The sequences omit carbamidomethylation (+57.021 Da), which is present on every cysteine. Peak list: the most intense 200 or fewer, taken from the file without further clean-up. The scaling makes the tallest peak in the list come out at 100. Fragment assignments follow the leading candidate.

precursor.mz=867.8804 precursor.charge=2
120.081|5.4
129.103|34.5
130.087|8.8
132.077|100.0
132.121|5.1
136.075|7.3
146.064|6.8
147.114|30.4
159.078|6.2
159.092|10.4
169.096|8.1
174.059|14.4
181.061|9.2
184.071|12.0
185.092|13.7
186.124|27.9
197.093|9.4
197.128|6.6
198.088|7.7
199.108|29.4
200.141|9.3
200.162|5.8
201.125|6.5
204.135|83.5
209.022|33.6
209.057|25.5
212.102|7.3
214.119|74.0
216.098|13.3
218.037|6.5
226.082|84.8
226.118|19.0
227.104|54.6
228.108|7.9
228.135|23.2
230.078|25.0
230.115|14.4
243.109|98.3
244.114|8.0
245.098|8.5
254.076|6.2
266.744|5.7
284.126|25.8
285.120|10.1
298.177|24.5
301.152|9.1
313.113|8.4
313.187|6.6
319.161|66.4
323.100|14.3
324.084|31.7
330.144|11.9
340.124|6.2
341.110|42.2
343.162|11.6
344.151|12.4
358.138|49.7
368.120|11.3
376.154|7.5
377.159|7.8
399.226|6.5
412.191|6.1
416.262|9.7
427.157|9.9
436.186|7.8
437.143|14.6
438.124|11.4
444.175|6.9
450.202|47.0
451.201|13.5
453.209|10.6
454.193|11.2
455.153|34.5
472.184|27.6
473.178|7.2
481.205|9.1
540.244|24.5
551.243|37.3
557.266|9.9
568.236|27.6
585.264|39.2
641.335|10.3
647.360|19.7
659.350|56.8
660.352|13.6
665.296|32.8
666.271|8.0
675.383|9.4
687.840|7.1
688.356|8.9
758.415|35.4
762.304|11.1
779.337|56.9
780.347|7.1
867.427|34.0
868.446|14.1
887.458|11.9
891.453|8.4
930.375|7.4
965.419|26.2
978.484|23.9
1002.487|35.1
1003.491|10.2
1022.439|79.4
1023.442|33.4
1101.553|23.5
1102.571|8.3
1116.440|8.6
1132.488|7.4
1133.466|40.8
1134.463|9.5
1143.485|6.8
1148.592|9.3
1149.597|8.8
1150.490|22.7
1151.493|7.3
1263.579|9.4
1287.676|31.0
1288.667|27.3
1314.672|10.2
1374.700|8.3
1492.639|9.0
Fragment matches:
- 243.109: b2
- 226.082: b2-NH3
- 204.135: y2
- 1022.439: y9
- 319.161: y3
- 779.337: y7
- 358.138: b3
- 450.202: y4
- 341.110: b3-NH3
- 1133.466: y10-NH3
- 585.264: b5
- 551.243: y5
- 129.103: y1-H2O
- 455.153: b4-NH3
- 1023.442: y9 13C
- 665.296: y6
- 147.114: y1
- 186.124: y2-H2O
- 472.184: b4
- 568.236: b5-NH3
- 965.419: y8
- 230.078: internal DN
- 228.135: internal NL
- 1150.490: y10
- 451.201: y4 13C
- 216.098: internal NT
- 330.144: a3
- 343.162: internal DNL
- 762.304: y7-NH3
- 159.092: immonium W
- 557.266: a5
- 1134.463: y10-NH3 13C
- 1263.579: y11
- 200.141: internal NL-CO
- 301.152: y3-H2O
- 1492.639: y13
- 130.087: y1-NH3
- 244.114: b2 13C
- 198.088: internal NT-H2O
- 1132.488: y10-H2O
- 1151.493: y10 13C
- 780.347: y7 13C
- 340.124: b3-H2O
Candidate: NQDNLQGWNNTMDGK - 99%
Calculated monoisotopic mass: 1733.7427 Da
Share of listed intensity explained: 50%
Bonds covered: 13 of 14
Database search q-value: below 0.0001
From protein: UMP-CMP kinase (CMPK1, A0ABI7ZKT1)
Residues whose order the peaks leave open: N1-Q2

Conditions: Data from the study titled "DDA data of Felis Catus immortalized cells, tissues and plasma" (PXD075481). Species: Felis catus. Experimental condition: material: brain tissue; health: healthy. The proteins were cleaved with trypsin. Instrument: Q Exactive HF (fragmentation by HCD).